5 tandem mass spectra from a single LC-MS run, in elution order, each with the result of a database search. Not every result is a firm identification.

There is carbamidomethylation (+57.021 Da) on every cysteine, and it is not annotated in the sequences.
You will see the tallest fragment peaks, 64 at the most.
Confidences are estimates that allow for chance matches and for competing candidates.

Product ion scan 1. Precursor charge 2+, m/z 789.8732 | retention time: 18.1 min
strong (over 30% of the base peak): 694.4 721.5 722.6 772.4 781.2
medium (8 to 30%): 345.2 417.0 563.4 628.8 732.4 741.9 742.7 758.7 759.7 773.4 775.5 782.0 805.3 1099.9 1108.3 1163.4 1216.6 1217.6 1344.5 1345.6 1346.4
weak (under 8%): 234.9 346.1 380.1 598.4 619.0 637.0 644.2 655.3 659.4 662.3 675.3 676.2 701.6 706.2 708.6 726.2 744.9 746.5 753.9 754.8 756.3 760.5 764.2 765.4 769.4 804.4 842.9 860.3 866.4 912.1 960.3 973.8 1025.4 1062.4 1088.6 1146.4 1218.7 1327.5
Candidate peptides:
1. HPQAGQGQPSQSGSGR, 90%
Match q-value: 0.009; Organism: Mus musculus
What each peak is: 234.9 -> b2, 345.2 -> b3-H2O, 417.0 -> b4-NH3, 659.4 -> b7-NH3, 676.2 -> b7, 721.5 -> y15^2, 775.5 -> y8, 781.2 -> precursor-H2O^2, 804.4 -> b8, 1216.6 -> y13, 1344.5 -> y14

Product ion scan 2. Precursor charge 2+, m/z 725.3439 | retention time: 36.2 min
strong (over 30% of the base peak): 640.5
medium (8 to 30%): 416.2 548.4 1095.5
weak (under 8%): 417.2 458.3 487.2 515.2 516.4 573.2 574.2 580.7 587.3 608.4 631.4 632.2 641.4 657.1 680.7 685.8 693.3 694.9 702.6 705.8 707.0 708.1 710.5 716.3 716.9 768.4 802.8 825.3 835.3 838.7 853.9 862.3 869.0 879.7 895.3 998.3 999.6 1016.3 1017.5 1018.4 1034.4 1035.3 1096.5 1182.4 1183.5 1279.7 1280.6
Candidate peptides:
1. GLPSPYNM(ox)SAPGSR, 99%
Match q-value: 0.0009; Organism: Mus musculus
What each peak is: 416.2 -> y4, 417.2 -> y4 isotope, 487.2 -> y5, 548.4 -> y10^2, 574.2 -> y6, 631.4 -> y12-H2O^2, 640.5 -> y12^2, 716.3 -> precursor-H2O^2, 1016.3 -> b10-H2O, 1017.5 -> b10-NH3, 1018.4 -> b10-NH3 isotope, 1034.4 -> b10, 1035.3 -> b10 isotope, 1095.5 -> y10, 1096.5 -> y10 isotope

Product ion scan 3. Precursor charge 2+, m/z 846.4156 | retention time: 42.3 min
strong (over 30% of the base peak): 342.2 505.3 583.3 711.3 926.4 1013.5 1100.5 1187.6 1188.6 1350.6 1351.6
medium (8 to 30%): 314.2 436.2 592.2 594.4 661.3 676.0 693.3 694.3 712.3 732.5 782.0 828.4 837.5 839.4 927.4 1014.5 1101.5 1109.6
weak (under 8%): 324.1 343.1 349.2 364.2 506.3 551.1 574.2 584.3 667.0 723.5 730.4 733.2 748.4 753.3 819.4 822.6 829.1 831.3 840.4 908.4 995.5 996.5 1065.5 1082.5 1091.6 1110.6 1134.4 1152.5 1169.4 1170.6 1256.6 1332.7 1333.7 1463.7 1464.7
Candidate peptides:
1. (ac)-SVLYSSSSKQFSSSR, 99%
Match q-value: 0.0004; Organism: Mus musculus
What each peak is: 314.2 -> a3, 324.1 -> b3-H2O, 342.2 -> b3, 349.2 -> y3, 436.2 -> y4, 505.3 -> b4, 506.3 -> b4 isotope, 574.2 -> b5-H2O, 583.3 -> y5, 584.3 -> y5 isotope, 592.2 -> b5, 594.4 -> y11^2, 661.3 -> b6-H2O, 676.0 -> y12^2, 693.3 -> y6-H2O, 711.3 -> y6, 712.3 -> y6 isotope, 732.5 -> y13^2, 748.4 -> b7-H2O, 782.0 -> y14^2, 837.5 -> precursor-H2O^2, 839.4 -> y7, 840.4 -> y7 isotope, 908.4 -> y8-H2O, 926.4 -> y8, 927.4 -> y8 isotope, 995.5 -> y9-H2O, 1013.5 -> y9, 1014.5 -> y9 isotope, 1082.5 -> y10-H2O, 1091.6 -> b10-H2O, 1100.5 -> y10, 1101.5 -> y10 isotope, 1109.6 -> b10, 1110.6 -> b10 isotope, 1169.4 -> y11-H2O, 1170.6 -> y11-NH3, 1187.6 -> y11, 1188.6 -> y11 isotope, 1256.6 -> b11, 1332.7 -> y12-H2O, 1333.7 -> y12-NH3, 1350.6 -> y12, 1351.6 -> y12 isotope, 1463.7 -> y13, 1464.7 -> y13 isotope

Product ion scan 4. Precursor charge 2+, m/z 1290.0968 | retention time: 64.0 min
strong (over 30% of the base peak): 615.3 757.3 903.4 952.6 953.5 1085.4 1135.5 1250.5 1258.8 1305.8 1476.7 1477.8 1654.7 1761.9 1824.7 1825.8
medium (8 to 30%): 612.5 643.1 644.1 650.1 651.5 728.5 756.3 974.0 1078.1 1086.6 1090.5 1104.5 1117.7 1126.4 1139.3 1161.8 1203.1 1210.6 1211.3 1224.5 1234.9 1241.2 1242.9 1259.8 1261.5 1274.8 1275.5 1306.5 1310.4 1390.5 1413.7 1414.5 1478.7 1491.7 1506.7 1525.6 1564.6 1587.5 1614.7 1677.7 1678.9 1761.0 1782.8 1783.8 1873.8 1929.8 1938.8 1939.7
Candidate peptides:
1. (pyro)-QEAPPHIFSISDNAYQFM(ox)LTDR, 90%
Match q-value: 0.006
What each peak is: 615.3 -> a6, 643.1 -> b6, 651.5 -> y5, 728.5 -> a7, 756.3 -> b7, 903.4 -> b8, 1085.4 -> b10-H2O, 1203.1 -> b21^2, 1234.9 -> y21^2, 1274.8 -> y10, 1305.8 -> b12, 1476.7 -> y12

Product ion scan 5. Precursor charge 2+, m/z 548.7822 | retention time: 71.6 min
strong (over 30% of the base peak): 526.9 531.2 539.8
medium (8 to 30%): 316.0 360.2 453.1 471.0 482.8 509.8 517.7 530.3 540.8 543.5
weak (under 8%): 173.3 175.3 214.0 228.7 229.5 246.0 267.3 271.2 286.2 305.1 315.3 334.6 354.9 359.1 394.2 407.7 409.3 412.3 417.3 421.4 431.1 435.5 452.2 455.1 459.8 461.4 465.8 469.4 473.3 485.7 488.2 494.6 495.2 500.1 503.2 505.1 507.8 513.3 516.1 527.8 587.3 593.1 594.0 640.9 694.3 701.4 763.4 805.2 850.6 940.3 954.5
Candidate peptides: unidentified

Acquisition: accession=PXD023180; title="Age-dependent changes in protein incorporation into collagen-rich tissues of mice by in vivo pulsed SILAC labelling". Species: Mus musculus. Bone/cartilage: DTT/IAA, 4 M GuHCl, trypsin; plasma and cryomilled skin: urea/SDS extraction, methanol/chloroform precipitation, trypsin; C18 SPE. Nano-LC (50 cm EASY-Spray, 60 min gradient) on Orbitrap Fusion Lumos or Q Exactive HF. Experimental condition: treatment: pulsed SILAC heavy lysine diet. The peptides come from proteins digested with trypsin. Precursors were fragmented using CID. Low-resolution MS/MS; allow 0.5 m/z on fragment masses.